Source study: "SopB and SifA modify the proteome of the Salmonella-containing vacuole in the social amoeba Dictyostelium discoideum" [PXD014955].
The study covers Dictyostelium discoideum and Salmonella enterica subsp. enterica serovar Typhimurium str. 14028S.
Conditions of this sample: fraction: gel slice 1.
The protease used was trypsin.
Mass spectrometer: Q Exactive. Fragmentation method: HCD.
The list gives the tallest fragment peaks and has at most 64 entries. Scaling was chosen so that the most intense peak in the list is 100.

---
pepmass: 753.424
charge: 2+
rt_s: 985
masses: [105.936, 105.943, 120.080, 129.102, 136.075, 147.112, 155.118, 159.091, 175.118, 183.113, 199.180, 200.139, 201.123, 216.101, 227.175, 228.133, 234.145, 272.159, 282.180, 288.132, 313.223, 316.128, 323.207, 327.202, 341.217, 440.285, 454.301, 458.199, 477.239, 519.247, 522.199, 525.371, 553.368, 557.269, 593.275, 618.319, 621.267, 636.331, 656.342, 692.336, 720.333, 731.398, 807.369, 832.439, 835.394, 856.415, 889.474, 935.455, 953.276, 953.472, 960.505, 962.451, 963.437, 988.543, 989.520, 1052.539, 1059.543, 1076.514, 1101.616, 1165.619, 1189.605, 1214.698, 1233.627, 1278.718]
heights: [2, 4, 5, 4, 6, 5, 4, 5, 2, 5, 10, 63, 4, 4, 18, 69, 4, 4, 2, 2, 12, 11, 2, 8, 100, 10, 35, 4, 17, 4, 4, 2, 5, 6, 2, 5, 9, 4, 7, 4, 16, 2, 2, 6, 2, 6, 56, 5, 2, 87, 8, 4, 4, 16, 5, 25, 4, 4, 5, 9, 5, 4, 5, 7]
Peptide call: NILIVPGYGM(+15.99)VVSK [firm]
Molecular formula: C69H116N16O19S
Calculated monoisotopic mass: 1504.8323 Da
Cleavages seen: 8 of 13
Organism: Dictyostelium discoideum
Precursor neutral mass: 1504.833 Da
Stretches of unproven order: N1-I2, G7-Y8, G9-V12
Peak assignments: 129.102 -> y1-H2O, 136.075 -> Y immonium, 147.112 -> y1, 199.180 -> int IL-CO, 200.139 -> a2, 227.175 -> int IL, 228.133 -> b2, 234.145 -> y2, 313.223 -> a3, 323.207 -> b3-H2O, 341.217 -> b3, 454.301 -> b4, 477.239 -> y9++, 522.199 -> int PGYGM(+15.99), 525.371 -> a5, 553.368 -> b5, 618.319 -> y6-H2O, 621.267 -> int PGYGM(+15.99)V, 636.331 -> y6, 856.415 -> y8, 889.474 -> y9-CH4SO, 935.455 -> y9-H2O, 953.472 -> y9, 988.543 -> y10-CH4SO, 1052.539 -> y10, 1165.619 -> y11, 1278.718 -> y12